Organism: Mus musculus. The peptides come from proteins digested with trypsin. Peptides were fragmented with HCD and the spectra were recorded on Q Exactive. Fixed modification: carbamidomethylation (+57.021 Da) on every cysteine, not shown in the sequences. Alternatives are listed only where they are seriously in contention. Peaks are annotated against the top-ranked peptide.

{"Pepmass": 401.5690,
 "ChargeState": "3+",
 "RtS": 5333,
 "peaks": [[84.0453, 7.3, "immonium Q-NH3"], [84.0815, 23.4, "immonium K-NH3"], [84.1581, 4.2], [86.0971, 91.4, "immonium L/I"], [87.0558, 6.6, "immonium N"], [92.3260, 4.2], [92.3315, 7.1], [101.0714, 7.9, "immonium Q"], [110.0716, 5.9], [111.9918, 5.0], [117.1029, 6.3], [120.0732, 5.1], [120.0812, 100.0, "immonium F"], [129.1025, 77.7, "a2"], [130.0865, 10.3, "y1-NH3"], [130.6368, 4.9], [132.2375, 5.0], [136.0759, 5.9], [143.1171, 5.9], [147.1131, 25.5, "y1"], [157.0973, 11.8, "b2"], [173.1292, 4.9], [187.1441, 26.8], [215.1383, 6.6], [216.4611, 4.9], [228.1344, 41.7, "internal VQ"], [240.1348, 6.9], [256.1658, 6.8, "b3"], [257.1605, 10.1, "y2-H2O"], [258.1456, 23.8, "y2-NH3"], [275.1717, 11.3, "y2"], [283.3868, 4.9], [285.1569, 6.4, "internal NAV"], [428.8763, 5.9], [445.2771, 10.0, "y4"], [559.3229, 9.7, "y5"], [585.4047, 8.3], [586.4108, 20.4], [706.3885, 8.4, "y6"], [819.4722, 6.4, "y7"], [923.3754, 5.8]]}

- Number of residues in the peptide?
  Residues: 11.

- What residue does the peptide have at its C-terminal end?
  K, lysine.

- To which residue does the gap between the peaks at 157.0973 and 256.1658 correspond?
  Gap of 99.0685 observed, consistent with residue mass 99.0684 for valine (V).

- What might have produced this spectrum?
  GVVQLFNAVQK
Certainty: 99%

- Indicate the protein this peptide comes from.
  RRP15-like protein (Rrp15, Q9CYX7), residues 169 to 179.

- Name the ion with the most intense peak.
  The ion observed at m/z 120.0812 is immonium F. It represents the immonium ion of phenylalanine.